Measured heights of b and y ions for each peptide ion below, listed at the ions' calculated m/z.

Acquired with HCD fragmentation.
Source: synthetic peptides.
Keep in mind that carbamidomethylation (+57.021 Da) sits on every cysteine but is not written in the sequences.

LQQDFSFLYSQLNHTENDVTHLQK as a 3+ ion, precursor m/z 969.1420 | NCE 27
242.150 90 b(2)
275.171 9 y(2)
370.208 12 b(3)
388.255 11 y(3)
485.235 11 b(4)
626.362 9 y(5)
632.304 8 b(5)
725.430 9 y(6)
774.892 10 y(13)²⁺
882.437 40 y(15)²⁺
963.969 49 y(16)²⁺
1020.511 32 y(17)²⁺
1094.045 39 y(18)²⁺
1137.561 75 y(19)²⁺
1211.095 39 y(20)²⁺
1259.585 16 b(21)²⁺
1268.609 75 y(21)²⁺
1316.127 11 b(22)²⁺
1321.650 8 y(11)
1332.638 100 y(22)²⁺